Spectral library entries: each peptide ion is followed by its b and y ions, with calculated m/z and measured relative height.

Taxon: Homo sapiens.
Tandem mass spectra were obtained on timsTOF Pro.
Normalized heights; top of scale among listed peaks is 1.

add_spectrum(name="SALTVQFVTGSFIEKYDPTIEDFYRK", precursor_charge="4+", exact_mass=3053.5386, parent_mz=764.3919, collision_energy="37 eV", mass_to_charge=[373.208, 429.211, 485.753, 613.346, 723.849, 728.373, 852.417, 857.415, 970.499, 1054.520, 1105.044, 1154.578, 1164.094, 1168.600, 1228.113], y=[0.78, 1.00, 0.52, 0.42, 0.94, 0.39, 0.71, 0.35, 0.49, 0.45, 0.21, 0.76, 0.50, 0.37, 0.44], annotation=["b4", "y6^2+", "y7^2+", "y4", "y11^2+", "y5", "y13^2+", "y6", "y7", "y17^2+", "y18^2+", "y19^2+", "b21^2+", "y9", "y20^2+"])

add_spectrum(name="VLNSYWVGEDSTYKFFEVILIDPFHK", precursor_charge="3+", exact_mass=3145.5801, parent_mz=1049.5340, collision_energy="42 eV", mass_to_charge=[327.203, 414.235, 528.293, 577.298, 643.320, 756.404, 763.377, 862.446, 869.488, 919.467, 968.959, 982.572, 1033.481, 1050.046, 1081.641, 1083.015, 1114.567, 1139.557, 1143.078, 1192.612, 1210.683, 1250.569, 1252.641, 1285.652, 1410.700], y=[0.99, 0.55, 0.39, 1.00, 0.51, 0.91, 0.60, 0.32, 0.67, 0.21, 0.52, 0.44, 0.36, 0.34, 0.51, 0.48, 0.34, 0.30, 0.60, 0.49, 0.40, 0.52, 0.15, 0.34, 0.33], annotation=["b3", "b4", "y4", "b5", "y5", "y6", "b6", "b7", "y7", "b8", "b16^2+", "y8", "b17^2+", "y17^2+", "y9", "b18^2+", "y18^2+", "b19^2+", "y19^2+", "y20^2+", "y10", "b11", "b21^2+", "y21^2+", "y23^2+"])

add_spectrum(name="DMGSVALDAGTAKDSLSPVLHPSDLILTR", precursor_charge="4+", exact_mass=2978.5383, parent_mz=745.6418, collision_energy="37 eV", mass_to_charge=[247.075, 526.298, 817.478, 914.531, 981.555, 1051.589, 1060.589, 1096.108, 1153.621, 1164.674, 1210.163], y=[1.00, 0.70, 0.72, 0.60, 0.87, 0.30, 0.81, 0.57, 0.70, 0.31, 0.37], annotation=["b2", "y9^2+", "y7", "y8", "y18^2+", "y9", "y20^2+", "y21^2+", "y22^2+", "y10", "y23^2+"])

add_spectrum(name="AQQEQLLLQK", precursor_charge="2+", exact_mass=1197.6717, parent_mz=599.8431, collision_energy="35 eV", mass_to_charge=[328.162, 388.255, 457.204, 501.340, 614.424, 742.482, 871.525, 999.583], y=[1.00, 0.66, 0.55, 0.06, 0.37, 0.43, 0.33, 0.26], annotation=["b3", "y3", "b4", "y4", "y5", "y6", "y7", "y8"])

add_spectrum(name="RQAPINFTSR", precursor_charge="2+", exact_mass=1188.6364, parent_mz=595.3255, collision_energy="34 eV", mass_to_charge=[453.257, 510.267, 566.341, 737.394, 827.452, 834.447, 905.484, 928.500, 1033.542], y=[0.48, 0.64, 0.49, 0.26, 1.00, 0.93, 0.58, 0.46, 0.41], annotation=["b4", "y4", "b5", "y6", "b7", "y7", "y8", "b8", "y9"])

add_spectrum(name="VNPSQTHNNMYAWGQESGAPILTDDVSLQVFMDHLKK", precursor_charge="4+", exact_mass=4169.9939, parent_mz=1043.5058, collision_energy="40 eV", mass_to_charge=[388.292, 398.203, 643.783, 679.301, 800.852, 864.881, 918.487, 992.454, 1050.064, 1085.583, 1286.160, 1286.558, 1314.671, 1407.710, 1444.798], y=[0.75, 0.46, 1.00, 0.07, 0.53, 0.67, 0.45, 0.32, 0.24, 0.73, 0.06, 0.18, 0.55, 0.26, 0.06], annotation=["y3", "b4", "b11^2+", "b12^2+", "b14^2+", "b15^2+", "y7", "b9", "y18^2+", "y19^2+", "y23^2+", "b11", "y24^2+", "y25^2+", "y12"])

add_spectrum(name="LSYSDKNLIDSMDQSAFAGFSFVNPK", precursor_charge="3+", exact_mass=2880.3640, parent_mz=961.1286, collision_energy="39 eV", mass_to_charge=[244.166, 358.208, 557.290, 575.293, 604.345, 618.809, 691.377, 700.354, 741.843, 805.872, 808.384, 823.388, 838.446, 849.388, 884.907, 895.467, 921.468, 958.441, 966.504, 993.959, 1034.552, 1096.004, 1113.573, 1149.579, 1184.610, 1236.611, 1259.600, 1271.642, 1367.651, 1399.700], y=[0.60, 0.35, 0.39, 0.60, 0.66, 1.00, 0.65, 0.62, 0.47, 0.73, 0.57, 0.79, 0.32, 0.68, 0.70, 0.72, 0.35, 0.74, 0.40, 0.57, 0.57, 0.65, 0.78, 0.23, 0.32, 0.61, 0.40, 0.85, 0.40, 0.40], annotation=["y2", "y3", "y10^2+", "b10^2+", "y5", "b11^2+", "y6", "y13^2+", "b13^2+", "b14^2+", "b7", "y15^2+", "y7", "b15^2+", "b16^2+", "y8", "b8", "b17^2+", "y9", "b18^2+", "b9", "b20^2+", "y10", "b10", "y11", "b11", "y23^2+", "y12", "b12", "y13"])

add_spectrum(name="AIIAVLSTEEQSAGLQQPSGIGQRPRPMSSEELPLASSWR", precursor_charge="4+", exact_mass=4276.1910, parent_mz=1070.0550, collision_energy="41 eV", mass_to_charge=[369.250, 408.722, 468.318, 581.402, 668.434, 1155.626], y=[1.00, 0.59, 0.38, 0.34, 0.27, 0.73], annotation=["b4", "y7^2+", "b5", "b6", "b7", "b11"])

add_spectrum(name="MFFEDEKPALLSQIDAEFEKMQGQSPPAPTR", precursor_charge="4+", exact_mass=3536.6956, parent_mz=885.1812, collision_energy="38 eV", mass_to_charge=[319.685, 426.185, 541.309, 548.244, 555.227, 638.362, 661.328, 670.254, 704.844, 725.394, 799.297, 825.416, 851.914, 853.453, 887.433, 910.474, 927.392, 944.947, 1001.489, 1038.533, 1056.503, 1109.034, 1208.566, 1257.636, 1426.711], y=[0.53, 0.70, 0.53, 0.67, 0.41, 0.80, 0.44, 0.65, 0.74, 0.48, 1.00, 0.22, 0.38, 0.42, 0.57, 0.17, 0.25, 0.49, 0.68, 0.46, 0.44, 0.24, 0.40, 0.18, 0.30], annotation=["y6^2+", "b3", "y5", "b9^2+", "b4", "y6", "b11^2+", "b5", "b12^2+", "y7", "b6", "b14^2+", "y15^2+", "y8", "y16^2+", "y9", "b7", "y17^2+", "y18^2+", "y10", "b18^2+", "y20^2+", "b10", "y23^2+", "y13"])

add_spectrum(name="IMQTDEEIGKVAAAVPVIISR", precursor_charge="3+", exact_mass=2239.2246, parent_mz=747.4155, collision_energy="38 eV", mass_to_charge=[342.724, 373.190, 488.319, 612.395, 684.440, 697.448, 729.369, 783.509, 826.491, 847.350, 854.546, 884.004, 925.583, 934.528, 960.434, 990.048, 996.620, 998.557, 1064.078, 1095.688], y=[0.33, 0.23, 0.25, 0.27, 1.00, 0.37, 0.27, 0.26, 0.32, 0.21, 0.54, 0.17, 0.15, 0.43, 0.18, 0.33, 0.30, 0.30, 0.13, 0.14], annotation=["y6^2+", "b3", "y4", "y12^2+", "y6", "y14^2+", "b14^2+", "y7", "y16^2+", "b7", "y8", "y17^2+", "y9", "y18^2+", "b8", "b19^2+", "y10", "y19^2+", "y20^2+", "y11"])